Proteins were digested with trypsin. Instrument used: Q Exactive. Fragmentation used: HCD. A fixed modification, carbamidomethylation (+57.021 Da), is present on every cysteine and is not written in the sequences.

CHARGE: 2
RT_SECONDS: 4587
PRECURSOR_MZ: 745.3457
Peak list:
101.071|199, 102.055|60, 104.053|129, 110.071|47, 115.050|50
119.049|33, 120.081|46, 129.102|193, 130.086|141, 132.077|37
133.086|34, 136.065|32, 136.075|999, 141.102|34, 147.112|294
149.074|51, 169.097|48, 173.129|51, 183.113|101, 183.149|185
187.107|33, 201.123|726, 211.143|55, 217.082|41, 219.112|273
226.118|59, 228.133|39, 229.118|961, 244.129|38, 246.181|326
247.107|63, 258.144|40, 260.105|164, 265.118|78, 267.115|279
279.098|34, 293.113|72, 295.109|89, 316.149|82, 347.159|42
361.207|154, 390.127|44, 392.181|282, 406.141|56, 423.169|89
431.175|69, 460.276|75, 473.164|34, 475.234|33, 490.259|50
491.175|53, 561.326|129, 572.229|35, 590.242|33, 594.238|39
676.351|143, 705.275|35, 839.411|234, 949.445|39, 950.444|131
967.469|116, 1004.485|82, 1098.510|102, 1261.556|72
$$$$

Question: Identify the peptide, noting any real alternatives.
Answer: VEYMQYDTVDVK
Confidence: secure, 99%

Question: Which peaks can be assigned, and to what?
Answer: 136.075 = Imm-Y | 229.118 = b2+ | 201.123 = a2+ | 246.181 = y2+ | 147.112 = y1+ | 392.181 = b3+ | 267.115 = int YM-CO | 839.411 = y7+ | 101.071 = Imm-Q | 129.102 = y1-H2O+ | 260.105 = int MQ | 361.207 = y3+ | 676.351 = y6+ | 130.086 = y1-NH3+ | 950.444 = y8-NH3+ | 561.326 = y5+ | 104.053 = Imm-M | 967.469 = y8+ | 1098.510 = y9+ | 295.109 = int YM | 423.169 = int YMQ | 316.149 = int DTV | 265.118 = int EY-CO | 460.276 = y4+ | 293.113 = int EY | 431.175 = int DTVD | 102.055 = Imm-E | 217.082 = int DT | 279.098 = int YD | 475.234 = y8-H2O++